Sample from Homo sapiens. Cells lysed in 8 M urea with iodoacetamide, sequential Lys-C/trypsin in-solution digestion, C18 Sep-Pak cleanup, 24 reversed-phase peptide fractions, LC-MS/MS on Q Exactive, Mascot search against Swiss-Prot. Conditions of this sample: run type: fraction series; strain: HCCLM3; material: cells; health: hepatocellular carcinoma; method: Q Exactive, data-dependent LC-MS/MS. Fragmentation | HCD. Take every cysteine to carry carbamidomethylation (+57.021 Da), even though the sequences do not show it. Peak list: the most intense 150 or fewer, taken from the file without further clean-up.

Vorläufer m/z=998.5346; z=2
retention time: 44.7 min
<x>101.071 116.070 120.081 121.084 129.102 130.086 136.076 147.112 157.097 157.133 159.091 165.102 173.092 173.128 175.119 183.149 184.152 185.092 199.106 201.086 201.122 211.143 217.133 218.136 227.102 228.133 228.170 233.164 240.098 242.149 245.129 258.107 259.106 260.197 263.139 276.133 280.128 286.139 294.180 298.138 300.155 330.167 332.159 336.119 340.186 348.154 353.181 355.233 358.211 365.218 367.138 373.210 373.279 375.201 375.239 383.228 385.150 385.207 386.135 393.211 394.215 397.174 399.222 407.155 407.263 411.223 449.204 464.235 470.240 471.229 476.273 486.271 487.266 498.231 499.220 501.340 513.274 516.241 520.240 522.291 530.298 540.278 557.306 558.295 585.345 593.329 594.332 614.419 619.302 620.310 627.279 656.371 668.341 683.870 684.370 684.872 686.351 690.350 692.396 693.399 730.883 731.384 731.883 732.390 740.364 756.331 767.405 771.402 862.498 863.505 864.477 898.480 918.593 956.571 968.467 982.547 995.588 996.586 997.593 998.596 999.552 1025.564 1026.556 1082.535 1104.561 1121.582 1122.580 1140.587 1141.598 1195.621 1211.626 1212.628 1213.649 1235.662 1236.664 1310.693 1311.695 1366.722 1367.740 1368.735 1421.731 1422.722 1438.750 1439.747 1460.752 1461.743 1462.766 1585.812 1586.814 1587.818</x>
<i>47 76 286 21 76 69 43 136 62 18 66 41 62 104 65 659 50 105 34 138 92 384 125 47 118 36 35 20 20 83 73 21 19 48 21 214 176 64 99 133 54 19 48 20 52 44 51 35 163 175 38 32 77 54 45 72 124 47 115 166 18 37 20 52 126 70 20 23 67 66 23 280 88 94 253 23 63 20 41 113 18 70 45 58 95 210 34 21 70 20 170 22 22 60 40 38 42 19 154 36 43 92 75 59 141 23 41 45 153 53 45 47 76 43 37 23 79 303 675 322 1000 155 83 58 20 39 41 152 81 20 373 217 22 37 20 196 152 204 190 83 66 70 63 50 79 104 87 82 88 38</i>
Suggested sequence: EAPIFQVADYGIVADLFK
Conf.: 90%
Could also be: none in contention
Formula: C95H142N20O27 | Monoisotopic mass: 1995.0353 Da | Mass error: +9.7 ppm | Taxon: Homo sapiens | Order not shown by the fragments: E1-A2, G11-I12
Fragment ions: 147.112 is y1, 294.180 is y2, 407.263 is y3, 522.291 is y4, 593.329 is y5, 692.396 is y6, 862.498 is y8, 1025.564 is y9, 1140.587 is y10, 1211.626 is y11, 1310.693 is y12, 1438.750 is y13, 1585.812 is y14, 898.480 is y16 2+, 201.086 is b2, 298.138 is b3, 411.223 is b4, 558.295 is b5, 686.351 is b6, 129.102 is y1-H2O, 130.086 is y1-NH3, 1122.580 is y10-H2O, 1421.731 is y13-NH3, 280.128 is b3-H2O, 393.211 is b4-H2O, 540.278 is b5-H2O, 668.341 is b6-H2O, 767.405 is b7-H2O, 173.092 is a2, 383.228 is a4, 530.298 is a5, 286.139 is VAD internal, 300.155 is ADL internal, 336.119 is DYG internal, 358.211 is PIF internal, 375.201 is FQV internal, 399.222 is IVAD internal, 407.155 is ADYG internal, 449.204 is VADY internal, 486.271 is PIFQ internal, 656.371 is PIFQVA internal, 101.071 is imm(Q), 120.081 is imm(F), 136.076 is imm(Y), 121.084 is imm(F) isotope, 394.215 is b4-H2O isotope, 594.332 is y5 isotope, 693.399 is y6 isotope, 863.505 is y8 isotope, 1141.598 is y10 isotope, 1212.628 is y11 isotope, 1311.695 is y12 isotope, 1439.747 is y13 isotope, 1586.814 is y14 isotope, 1587.818 is y14 2nd isotope